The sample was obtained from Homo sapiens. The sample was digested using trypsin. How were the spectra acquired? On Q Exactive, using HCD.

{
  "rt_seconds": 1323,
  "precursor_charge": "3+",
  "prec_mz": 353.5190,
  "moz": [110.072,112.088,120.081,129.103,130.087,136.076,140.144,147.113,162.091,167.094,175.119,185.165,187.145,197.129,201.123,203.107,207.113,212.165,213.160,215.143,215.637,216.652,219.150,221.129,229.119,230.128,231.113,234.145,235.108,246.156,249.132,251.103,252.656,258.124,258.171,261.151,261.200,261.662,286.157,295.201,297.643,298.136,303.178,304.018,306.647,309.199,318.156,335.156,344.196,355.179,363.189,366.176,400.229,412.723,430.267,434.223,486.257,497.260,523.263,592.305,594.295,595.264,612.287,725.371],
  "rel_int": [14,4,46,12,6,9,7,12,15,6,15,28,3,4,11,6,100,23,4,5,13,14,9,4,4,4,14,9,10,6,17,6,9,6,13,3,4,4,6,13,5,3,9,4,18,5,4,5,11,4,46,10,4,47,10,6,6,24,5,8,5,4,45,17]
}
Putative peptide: SFVIDH[+57.0215]QR, 0.90
Modified residues: carbamidomethylation on H6; Share of listed intensity explained: 59%; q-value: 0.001; Protein match: Serine palmitoyltransferase 1 (SPTLC1, O15269); Position in protein: 322-329; Residues the ladder does not order: none
Assigned peaks: a2 at 207.11, y6++ at 412.72, immonium F at 120.08, y5++ at 363.19, y4 at 612.29, VI-CO internal at 185.17, y3 at 497.26, y4++ at 306.65, y5 at 725.37, y3++ at 249.13, y1 at 175.12, immonium H at 110.07, ID-CO internal at 201.12, b2 at 235.11, y2 at 303.18, y7++ at 486.26, y4-H2O++ at 297.64, immonium R-NH3 at 112.09, VI internal at 213.16, y4-NH3 at 595.26, ID internal at 229.12, y4-NH3++ at 298.14